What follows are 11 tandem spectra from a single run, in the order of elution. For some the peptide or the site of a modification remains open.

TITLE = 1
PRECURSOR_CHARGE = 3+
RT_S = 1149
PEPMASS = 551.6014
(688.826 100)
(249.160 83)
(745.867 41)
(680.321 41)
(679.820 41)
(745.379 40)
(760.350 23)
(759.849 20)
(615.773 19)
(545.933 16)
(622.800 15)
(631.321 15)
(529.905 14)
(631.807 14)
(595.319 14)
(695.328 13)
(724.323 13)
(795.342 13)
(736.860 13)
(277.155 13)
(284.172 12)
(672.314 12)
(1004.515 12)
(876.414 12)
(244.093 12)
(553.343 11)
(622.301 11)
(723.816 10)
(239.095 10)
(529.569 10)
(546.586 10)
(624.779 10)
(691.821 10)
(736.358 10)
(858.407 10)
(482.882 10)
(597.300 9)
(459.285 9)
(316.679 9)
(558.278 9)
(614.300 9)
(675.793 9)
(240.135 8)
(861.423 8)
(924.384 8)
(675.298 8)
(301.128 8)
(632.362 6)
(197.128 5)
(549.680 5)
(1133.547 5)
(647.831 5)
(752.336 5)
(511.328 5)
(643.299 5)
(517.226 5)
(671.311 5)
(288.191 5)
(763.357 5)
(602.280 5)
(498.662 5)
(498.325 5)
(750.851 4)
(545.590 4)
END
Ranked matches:
  YLDQEKEDGKYHK (99%)
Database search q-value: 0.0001
Matched peaks:
244.09  DQ internal
249.16  a2+
277.16  b2+
284.17  y2+
301.13  YH internal
316.68  y5++
545.59  parent-H2O+++
545.93  parent-NH3+++
558.28  y9-H2O++
622.30  y10-H2O++
622.80  y10-NH3++
631.32  y10++
632.36  y5+
679.82  y11-H2O++
680.32  y11-NH3++
688.83  y11++
736.36  y12-H2O++
736.86  y12-NH3++
745.38  y12++
760.35  b6-NH3+
858.41  y7-H2O+
876.41  y7+
1004.52  y8+
1133.55  y9+

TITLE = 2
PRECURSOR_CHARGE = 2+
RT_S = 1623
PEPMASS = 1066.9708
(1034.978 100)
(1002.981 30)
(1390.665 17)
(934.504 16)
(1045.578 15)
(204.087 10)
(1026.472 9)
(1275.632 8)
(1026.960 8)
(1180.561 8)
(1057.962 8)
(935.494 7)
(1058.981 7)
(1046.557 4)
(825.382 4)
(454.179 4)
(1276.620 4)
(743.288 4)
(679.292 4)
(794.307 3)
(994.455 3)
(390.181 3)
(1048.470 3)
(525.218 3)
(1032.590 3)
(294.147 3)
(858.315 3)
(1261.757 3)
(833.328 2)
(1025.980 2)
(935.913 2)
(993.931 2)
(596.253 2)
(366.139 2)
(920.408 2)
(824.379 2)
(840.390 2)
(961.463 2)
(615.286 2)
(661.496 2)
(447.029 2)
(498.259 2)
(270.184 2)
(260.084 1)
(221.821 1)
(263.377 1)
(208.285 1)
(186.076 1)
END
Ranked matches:
  AKLAEQAERYDDM[+15.9949]AAC[+57.0215]M[+15.9949]K (90%)
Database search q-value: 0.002
Matched peaks:
294.15  y2+
390.18  y3-CH4SO+
454.18  y3+
525.22  y4+
596.25  y5+
679.29  y6-CH4SO+
743.29  y6+
840.39  b15++
858.32  y7+
920.41  b16++
993.93  b17++
1034.98  parent-CH4SO++
1057.96  parent-H2O++
1275.63  b11+
1390.67  b12+

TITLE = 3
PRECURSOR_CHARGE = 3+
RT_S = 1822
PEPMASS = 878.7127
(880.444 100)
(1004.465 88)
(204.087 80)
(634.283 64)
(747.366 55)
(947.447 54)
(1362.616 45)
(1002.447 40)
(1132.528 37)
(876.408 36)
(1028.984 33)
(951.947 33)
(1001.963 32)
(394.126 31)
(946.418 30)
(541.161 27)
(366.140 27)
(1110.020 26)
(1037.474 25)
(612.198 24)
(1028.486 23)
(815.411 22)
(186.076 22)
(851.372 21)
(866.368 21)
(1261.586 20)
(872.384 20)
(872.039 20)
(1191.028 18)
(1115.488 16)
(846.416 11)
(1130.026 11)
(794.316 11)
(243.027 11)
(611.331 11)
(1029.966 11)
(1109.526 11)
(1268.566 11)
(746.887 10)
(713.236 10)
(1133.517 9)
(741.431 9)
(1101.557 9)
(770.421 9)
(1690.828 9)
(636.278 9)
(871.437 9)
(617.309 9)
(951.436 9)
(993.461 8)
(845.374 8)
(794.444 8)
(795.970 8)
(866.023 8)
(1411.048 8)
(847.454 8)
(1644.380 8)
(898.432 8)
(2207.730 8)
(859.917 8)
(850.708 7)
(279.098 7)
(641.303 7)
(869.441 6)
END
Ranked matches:
  YDDMAAC[+57.0215]MKSVTEQGAELSNEER (90%)
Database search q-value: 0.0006
Matched peaks:
279.10  b2+
394.13  b3+
634.28  y5+
747.37  y6+
876.41  y7+
947.45  y8+
1004.47  y9+
1132.53  y10+
1362.62  y12+

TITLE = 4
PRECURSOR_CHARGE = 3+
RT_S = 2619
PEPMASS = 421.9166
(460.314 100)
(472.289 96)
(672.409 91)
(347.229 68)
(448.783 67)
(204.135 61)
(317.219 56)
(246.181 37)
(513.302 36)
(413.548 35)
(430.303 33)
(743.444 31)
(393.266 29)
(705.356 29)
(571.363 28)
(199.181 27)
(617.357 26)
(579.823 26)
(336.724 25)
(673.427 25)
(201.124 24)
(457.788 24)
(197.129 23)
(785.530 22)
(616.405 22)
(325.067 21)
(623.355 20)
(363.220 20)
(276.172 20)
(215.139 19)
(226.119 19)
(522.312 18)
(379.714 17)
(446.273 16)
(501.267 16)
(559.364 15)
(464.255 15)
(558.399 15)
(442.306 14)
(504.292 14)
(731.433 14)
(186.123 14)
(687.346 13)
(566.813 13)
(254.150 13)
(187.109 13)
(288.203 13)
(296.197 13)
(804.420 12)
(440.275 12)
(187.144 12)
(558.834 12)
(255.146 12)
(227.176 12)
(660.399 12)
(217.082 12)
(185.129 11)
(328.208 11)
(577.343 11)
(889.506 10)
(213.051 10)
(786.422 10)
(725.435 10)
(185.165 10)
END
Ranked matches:
  FKVGTDGVITVK (99%)
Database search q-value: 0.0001
Matched peaks:
246.18  y2+
276.17  b2+
347.23  y3+
442.31  y4-H2O+
460.31  y4+
501.27  b10-NH3++
558.83  y11++
616.41  y6+
687.35  b7-H2O+
705.36  b7+
731.43  y7+
786.42  b8-H2O+
804.42  b8+
889.51  y9+

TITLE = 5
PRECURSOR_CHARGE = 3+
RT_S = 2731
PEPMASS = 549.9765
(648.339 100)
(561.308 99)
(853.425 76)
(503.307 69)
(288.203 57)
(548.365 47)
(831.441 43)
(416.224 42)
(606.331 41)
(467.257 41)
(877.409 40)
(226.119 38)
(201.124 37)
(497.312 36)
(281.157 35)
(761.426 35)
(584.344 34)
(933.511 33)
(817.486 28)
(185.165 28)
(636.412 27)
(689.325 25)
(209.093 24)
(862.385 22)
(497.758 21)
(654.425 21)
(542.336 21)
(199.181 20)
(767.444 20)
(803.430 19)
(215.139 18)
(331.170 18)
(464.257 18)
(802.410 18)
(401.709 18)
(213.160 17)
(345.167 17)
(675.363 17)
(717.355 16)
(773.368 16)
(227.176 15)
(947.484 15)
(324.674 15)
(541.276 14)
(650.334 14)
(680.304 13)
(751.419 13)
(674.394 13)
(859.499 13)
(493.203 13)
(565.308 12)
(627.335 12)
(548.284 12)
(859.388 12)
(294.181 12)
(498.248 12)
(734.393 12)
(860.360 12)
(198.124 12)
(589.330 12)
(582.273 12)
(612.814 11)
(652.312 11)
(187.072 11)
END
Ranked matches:
  KLTPITYPQGLAM[+15.9949]AK (90%)
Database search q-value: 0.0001
Matched peaks:
201.12  y2-NH3+
416.22  y8++
497.76  y9++
542.34  y6-CH4SO+
548.28  y10++
606.33  y6+
636.41  b6-H2O+
654.43  b6+
717.36  y7-NH3+
734.39  y7+
751.42  b14++
767.44  y8-CH4SO+
817.49  b7+
831.44  y8+

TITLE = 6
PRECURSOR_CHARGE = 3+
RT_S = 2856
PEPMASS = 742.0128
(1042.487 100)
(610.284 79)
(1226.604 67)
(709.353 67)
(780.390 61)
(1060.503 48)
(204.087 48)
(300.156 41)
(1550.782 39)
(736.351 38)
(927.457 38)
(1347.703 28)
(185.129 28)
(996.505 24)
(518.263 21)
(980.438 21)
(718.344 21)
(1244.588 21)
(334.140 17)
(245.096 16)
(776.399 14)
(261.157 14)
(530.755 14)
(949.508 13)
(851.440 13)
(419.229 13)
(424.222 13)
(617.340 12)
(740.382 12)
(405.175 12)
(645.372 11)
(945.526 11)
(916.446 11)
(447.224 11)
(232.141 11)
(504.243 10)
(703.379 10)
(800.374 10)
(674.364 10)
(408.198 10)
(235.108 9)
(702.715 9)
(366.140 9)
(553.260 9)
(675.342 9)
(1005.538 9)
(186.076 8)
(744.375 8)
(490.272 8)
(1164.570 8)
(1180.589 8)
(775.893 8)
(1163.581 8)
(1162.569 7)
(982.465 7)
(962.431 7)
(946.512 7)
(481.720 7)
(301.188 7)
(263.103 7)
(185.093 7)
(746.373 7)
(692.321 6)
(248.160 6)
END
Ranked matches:
  KEETFTPM[+15.9949]PSPYYM[+15.9949]ELTK (90%)
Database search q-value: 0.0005
Matched peaks:
185.09  b3-H2O++
248.16  y2+
408.20  b7-H2O++
447.22  TFTP internal
481.72  b8-H2O++
530.76  y8++
718.34  b6-H2O+
736.35  b6+
916.45  b8-CH4SO+
962.43  b8-H2O+
980.44  b8+
996.51  y8-CH4SO+
1042.49  y8-H2O+
1060.50  y8+
1180.59  y10-CH4SO+
1244.59  y10+

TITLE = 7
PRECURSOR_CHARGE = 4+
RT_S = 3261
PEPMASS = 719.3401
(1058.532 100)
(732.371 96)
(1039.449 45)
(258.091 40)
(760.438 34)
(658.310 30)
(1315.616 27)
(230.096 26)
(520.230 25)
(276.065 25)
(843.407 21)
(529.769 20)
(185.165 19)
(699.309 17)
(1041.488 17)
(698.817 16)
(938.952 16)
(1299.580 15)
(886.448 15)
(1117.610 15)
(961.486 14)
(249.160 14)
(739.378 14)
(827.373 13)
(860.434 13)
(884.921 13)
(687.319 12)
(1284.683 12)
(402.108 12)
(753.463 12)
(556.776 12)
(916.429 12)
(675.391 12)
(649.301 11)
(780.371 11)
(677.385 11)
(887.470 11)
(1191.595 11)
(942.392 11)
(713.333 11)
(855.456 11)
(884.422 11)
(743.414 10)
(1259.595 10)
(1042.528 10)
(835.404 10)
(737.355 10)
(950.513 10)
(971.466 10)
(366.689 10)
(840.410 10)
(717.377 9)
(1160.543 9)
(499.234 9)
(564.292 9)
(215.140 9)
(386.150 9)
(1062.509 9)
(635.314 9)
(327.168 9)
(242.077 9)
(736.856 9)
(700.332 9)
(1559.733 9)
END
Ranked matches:
  DC[+57.0215]GSVDGVIKEVNVSPC[+57.0215]PTQPC[+57.0215]QLSK (90%)
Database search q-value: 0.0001
Matched peaks:
230.10  PC[+57.0215]-CO internal
258.09  PC[+57.0215] internal
276.07  b2+
327.17  PTQ internal
366.69  y6++
386.15  QPC[+57.0215] internal
402.11  b4-H2O+
499.23  PC[+57.0215]QL internal
529.77  y9++
635.31  y5+
649.30  y11-H2O++
658.31  y11++
687.32  b13++
732.37  y6+
736.86  b14++
737.36  b14++ isotope
780.37  b15++
843.41  y7-NH3+
860.43  y7+
961.49  y8+
1058.53  y9+
1259.60  b12+
1315.62  y11+
1559.73  b15+
Another precursor seems to contribute: KYQLNLPPYPDTEC[+57.0215]VYR, charge 3, m/z 719.36; its peaks: b6+ 760.44, y6+ 827.37, y8+ 1039.45, b9+ 1117.61

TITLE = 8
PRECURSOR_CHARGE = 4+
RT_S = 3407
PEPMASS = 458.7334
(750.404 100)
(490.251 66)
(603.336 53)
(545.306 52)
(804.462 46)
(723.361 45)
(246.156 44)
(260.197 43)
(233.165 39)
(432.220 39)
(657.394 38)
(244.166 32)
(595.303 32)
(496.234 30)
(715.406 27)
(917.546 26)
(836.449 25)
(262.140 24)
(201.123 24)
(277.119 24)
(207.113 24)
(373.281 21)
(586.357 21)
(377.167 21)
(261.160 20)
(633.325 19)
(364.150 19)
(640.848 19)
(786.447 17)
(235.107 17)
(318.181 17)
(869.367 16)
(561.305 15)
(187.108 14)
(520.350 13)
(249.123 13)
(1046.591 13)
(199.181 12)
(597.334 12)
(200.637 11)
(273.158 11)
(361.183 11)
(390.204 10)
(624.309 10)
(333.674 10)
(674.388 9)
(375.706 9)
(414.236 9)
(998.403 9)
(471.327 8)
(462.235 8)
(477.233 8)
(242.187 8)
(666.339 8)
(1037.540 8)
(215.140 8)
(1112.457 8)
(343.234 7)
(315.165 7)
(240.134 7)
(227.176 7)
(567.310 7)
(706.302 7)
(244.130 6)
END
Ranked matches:
  SIYGEKFEDENFILK (90%)
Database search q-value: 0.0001
Matched peaks:
201.12  b2+
242.19  y2-H2O+
260.20  y2+
373.28  y3+
490.25  y12+++
520.35  y4+
633.33  y10-NH3++

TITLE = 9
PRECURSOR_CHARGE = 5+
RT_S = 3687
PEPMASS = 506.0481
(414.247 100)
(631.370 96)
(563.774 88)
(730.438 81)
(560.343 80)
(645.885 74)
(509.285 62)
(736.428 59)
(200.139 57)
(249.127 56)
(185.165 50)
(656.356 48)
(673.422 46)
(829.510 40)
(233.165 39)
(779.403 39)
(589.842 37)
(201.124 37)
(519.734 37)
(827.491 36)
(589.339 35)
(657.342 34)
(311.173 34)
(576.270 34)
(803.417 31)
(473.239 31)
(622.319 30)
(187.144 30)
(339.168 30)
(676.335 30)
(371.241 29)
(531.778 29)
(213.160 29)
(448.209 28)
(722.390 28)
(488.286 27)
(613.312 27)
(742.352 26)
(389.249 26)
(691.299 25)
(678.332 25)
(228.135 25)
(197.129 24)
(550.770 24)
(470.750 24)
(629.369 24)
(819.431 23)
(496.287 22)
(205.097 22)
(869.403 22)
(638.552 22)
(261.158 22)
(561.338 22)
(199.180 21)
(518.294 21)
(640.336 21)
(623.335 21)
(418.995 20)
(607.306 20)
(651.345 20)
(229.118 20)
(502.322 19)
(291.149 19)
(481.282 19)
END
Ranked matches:
  GFGFVTYATVEEVDAAM[+15.9949]NARPHK (60%)
Matched peaks:
205.10  b2+
531.78  y10-CH4SO++
563.77  y10++
613.31  y11++
742.35  y13++

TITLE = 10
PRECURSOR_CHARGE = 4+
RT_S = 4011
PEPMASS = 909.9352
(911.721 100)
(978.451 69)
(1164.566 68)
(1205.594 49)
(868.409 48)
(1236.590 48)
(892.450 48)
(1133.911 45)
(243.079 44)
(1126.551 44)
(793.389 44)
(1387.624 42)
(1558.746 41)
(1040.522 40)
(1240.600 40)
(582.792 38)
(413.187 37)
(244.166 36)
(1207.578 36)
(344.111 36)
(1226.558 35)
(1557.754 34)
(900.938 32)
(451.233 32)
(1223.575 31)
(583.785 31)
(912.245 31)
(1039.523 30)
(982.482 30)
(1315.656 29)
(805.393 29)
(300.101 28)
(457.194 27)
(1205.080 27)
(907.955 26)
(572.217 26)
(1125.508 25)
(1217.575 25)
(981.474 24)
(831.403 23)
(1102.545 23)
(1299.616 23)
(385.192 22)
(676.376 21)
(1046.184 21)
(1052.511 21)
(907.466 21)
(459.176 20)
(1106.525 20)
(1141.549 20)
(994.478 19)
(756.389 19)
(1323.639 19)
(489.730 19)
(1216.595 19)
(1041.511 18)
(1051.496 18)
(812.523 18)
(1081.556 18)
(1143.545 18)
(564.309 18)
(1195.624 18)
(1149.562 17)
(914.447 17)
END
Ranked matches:
  HTGPGILSM[+15.9949]ANAGPNTNGSQFFIC[+57.0215]TAKTEWLDGK (60%)
Matched peaks:
583.79  b12++
676.38  b7+
805.39  y21+++
831.40  y7-NH3+
892.45  b9-H2O+
981.47  b10+
982.48  b10+ isotope
994.48  y17++
1051.50  y18++
1205.59  b13-H2O+
1207.58  y21++
1223.58  b13+

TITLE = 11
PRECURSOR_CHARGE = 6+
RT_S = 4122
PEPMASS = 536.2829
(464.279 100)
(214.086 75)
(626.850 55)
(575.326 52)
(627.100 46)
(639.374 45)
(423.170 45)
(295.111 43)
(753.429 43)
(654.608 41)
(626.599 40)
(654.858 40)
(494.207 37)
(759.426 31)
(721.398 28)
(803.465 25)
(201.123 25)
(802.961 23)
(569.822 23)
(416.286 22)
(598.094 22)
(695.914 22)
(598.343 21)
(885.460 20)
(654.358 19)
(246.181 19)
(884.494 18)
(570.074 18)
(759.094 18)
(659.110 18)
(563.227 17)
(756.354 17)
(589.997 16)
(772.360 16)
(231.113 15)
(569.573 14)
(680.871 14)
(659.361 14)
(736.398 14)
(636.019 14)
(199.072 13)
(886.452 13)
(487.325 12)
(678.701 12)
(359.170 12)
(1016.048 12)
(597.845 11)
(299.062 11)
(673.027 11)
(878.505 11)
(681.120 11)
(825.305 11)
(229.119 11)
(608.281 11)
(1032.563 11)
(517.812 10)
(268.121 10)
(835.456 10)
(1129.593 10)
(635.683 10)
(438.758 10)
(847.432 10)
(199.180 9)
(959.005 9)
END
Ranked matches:
  FM[+15.9949]QASEDLLKEHYVDLKDRPFFAGLVK (99%)
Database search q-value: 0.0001
Matched peaks:
201.12  DL-CO internal
229.12  DL internal
231.11  b2-CH4SO+
246.18  y2+
295.11  b2+
359.17  b3-CH4SO+
416.29  y4+
423.17  b3+
464.28  y12+++
487.33  y5+
494.21  b4+
517.81  y9++
563.23  b5-H2O+
575.33  y10++
590.00  y15+++
608.28  b15+++
635.68  y16+++
636.02  y16+++ isotope
639.37  y11++
678.70  y17+++
695.91  y12++
721.40  y18+++
753.43  y13++
759.09  y19+++
759.43  y19+++ isotope
802.96  y14++
803.47  y14++ isotope
825.31  b7+
884.49  y15++

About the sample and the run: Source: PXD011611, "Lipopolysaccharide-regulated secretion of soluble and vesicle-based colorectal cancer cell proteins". Organism of origin: Homo sapiens. Sample conditions: health: colorectal cancer. Proteins were cut into peptides with trypsin. Fragment spectra were generated by HCD and measured on Q Exactive.